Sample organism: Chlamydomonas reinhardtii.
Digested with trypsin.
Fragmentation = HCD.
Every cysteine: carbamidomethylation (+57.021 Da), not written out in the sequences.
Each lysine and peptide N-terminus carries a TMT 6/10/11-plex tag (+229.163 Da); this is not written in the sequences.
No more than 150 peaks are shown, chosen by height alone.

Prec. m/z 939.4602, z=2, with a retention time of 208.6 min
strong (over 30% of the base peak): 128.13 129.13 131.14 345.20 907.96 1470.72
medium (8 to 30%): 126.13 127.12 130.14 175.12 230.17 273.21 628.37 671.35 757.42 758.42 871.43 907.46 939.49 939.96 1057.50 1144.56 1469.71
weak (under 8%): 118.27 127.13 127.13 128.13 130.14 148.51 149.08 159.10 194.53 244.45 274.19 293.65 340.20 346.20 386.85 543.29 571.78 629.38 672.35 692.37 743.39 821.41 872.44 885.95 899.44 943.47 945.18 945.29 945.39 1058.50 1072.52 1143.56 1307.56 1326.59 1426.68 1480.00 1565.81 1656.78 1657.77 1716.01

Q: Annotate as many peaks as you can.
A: y1 (175.12); y2 (274.19); y6 (692.37); y7 (821.41); b1 (345.20); b3 (543.29); b4 (671.35); b6 (871.43); b8 (1057.50); y6-CH4SO (628.37); y7-CH4SO (757.42); y8-CH4SO (872.44); y9-CH4SO (943.47); y10-CH4SO (1072.52); y11-CH4SO (1143.56); y14-CH4SO (1469.71); b11-H2O (1326.59); precursor-CH4SO++ (907.46); cleaved tag (230.17); reporter ion (126.13); reporter ion (127.12); reporter ion (127.13); reporter ion (127.13); reporter ion (128.13); reporter ion (128.13); reporter ion (129.13); reporter ion (130.14); reporter ion (130.14); reporter ion (131.14); b1 isotope (346.20); y6-CH4SO isotope (629.38); b4 isotope (672.35); y7-CH4SO isotope (758.42); b8 isotope (1058.50)

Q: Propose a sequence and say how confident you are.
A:
#1 DPTQAEADEGTIM[Oxidation]VR	99%

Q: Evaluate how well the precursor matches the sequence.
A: The computed m/z is 939.4593; the error is therefore +1.0 ppm.

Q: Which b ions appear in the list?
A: b1, b3, b4, b6 and b8.